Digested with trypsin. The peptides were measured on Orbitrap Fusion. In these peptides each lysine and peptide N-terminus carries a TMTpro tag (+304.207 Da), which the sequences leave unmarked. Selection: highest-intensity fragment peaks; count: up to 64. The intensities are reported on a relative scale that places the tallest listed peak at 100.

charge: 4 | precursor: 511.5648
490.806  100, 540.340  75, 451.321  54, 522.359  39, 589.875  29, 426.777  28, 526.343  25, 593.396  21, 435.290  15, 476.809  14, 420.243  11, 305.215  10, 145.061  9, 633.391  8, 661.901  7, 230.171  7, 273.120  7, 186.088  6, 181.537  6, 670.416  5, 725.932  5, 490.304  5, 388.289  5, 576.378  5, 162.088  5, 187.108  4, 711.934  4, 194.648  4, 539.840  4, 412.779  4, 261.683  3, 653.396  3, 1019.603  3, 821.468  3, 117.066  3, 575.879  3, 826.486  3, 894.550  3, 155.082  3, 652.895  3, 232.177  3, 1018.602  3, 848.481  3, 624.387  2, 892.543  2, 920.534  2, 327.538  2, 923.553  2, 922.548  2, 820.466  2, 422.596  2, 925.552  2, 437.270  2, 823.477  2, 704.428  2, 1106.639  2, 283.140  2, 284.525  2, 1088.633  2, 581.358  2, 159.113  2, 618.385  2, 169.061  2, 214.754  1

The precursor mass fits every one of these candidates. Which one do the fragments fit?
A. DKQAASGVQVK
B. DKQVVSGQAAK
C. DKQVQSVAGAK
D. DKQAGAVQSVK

Result: B, DKQVVSGQAAK.

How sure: 0.99
Fragment assignments: {"int SG-CO": 117.066, "int SG": 145.061, "int VS-CO": 159.113, "int GQ": 186.088, "int VS": 187.108, "y2++": 261.683, "int SGQ": 273.120, "whole tag": 305.215, "b1": 420.243, "b2++": 426.777, "y1": 451.321, "b3++": 490.806, "y2": 522.359, "b4++": 540.340, "b5-NH3++": 581.358, "b5++": 589.875, "y3": 593.396, "b6-H2O++": 624.387, "b6++": 633.391, "b7-H2O++": 652.895, "b7-H2O++ M+1": 653.396, "b7++": 661.901, "y4-NH3": 704.428, "b8++": 725.932, "y6-NH3": 848.481}